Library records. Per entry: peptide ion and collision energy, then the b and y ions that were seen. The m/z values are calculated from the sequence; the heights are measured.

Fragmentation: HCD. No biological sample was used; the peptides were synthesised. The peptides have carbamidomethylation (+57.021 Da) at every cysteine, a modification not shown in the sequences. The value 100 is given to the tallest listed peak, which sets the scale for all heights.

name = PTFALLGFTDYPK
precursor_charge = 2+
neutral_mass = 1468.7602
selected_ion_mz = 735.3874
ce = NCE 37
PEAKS
- 147.1128 : 44 "y1"
- 199.1077 : 56 "b2"
- 244.1656 : 100 "y2"
- 346.1761 : 41 "b3"
- 407.2289 : 34 "y3"
- 417.2133 : 56 "b4"
- 522.2559 : 14 "y4"
- 827.3934 : 51 "y7"
- 940.4775 : 26 "y8"
- 1053.5615 : 24 "y9"
- 1271.6670 : 20 "y11"
END

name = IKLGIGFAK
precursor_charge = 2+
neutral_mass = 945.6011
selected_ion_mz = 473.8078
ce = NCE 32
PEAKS
- 147.1128 : 7 "y1"
- 218.1499 : 9 "y2"
- 242.1863 : 16 "b2"
- 353.2183 : 1 "y7(2+)"
- 355.2704 : 8 "b3"
- 365.2183 : 5 "y3"
- 412.2918 : 1 "b4"
- 417.2658 : 36 "y8(2+)"
- 422.2398 : 16 "y4"
- 525.3759 : 1 "b5"
- 535.3239 : 6 "y5"
- 582.3973 : 1 "b6"
- 592.3453 : 42 "y6"
- 705.4294 : 100 "y7"
- 729.4658 : 1 "b7"
- 800.5029 : 1 "b8"
- 833.5244 : 14 "y8"
END

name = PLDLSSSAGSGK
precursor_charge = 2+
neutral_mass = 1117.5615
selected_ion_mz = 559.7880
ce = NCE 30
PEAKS
- 147.1128 : 9 "y1"
- 204.1343 : 7 "y2"
- 211.1441 : 43 "b2"
- 291.1663 : 5 "y3"
- 326.1711 : 68 "b3"
- 348.1878 : 13 "y4"
- 397.2061 : 1 "y9(2+)"
- 419.2249 : 8 "y5"
- 439.2551 : 14 "b4"
- 506.2569 : 10 "y6"
- 511.2617 : 2 "y11(2+)"
- 526.2871 : 5 "b5"
- 593.2889 : 23 "y7"
- 613.3192 : 1 "b6"
- 680.3210 : 58 "y8"
- 793.4050 : 28 "y9"
- 828.4098 : 1 "b9"
- 908.4319 : 100 "y10"
- 1021.5161 : 36 "y11"
END

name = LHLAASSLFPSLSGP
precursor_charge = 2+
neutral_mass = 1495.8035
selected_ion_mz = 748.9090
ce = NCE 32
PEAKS
- 116.0706 : 69 "y1"
- 173.0921 : 74 "y2"
- 251.1503 : 23 "b2"
- 260.1241 : 26 "y3"
- 364.2343 : 21 "b3"
- 373.2082 : 6 "y4"
- 397.2320 : 1 "b8(2+)"
- 435.2714 : 12 "b4"
- 460.2402 : 3 "y5"
- 470.7662 : 4 "b9(2+)"
- 506.3085 : 18 "b5"
- 519.2925 : 3 "b10(2+)"
- 557.2930 : 57 "y6"
- 562.8086 : 1 "b11(2+)"
- 593.3406 : 14 "b6"
- 680.3726 : 18 "b7"
- 691.3774 : 1 "b14(2+)"
- 704.3614 : 9 "y7"
- 793.4567 : 43 "b8"
- 940.5251 : 100 "b9"
- 1037.5779 : 2 "b10"
- 1124.6099 : 8 "b11"
- 1237.6940 : 7 "b12"
- 1324.7260 : 7 "b13"
- 1381.7474 : 4 "b14"
END

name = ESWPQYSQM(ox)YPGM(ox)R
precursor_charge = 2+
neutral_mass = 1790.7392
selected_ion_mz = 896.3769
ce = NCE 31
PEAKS
- 175.1190 : 9 "y1"
- 217.0819 : 3 "b2"
- 379.1758 : 6 "y3"
- 476.2286 : 60 "y4"
- 639.2919 : 24 "y5"
- 695.2999 : 100 "y11(2+)"
- 786.3273 : 11 "y6"
- 788.3396 : 13 "y12(2+)"
- 914.3859 : 17 "y7"
- 1001.4179 : 35 "y8"
- 1164.4812 : 39 "y9"
- 1292.5398 : 14 "y10"
- 1389.5925 : 30 "y11"
END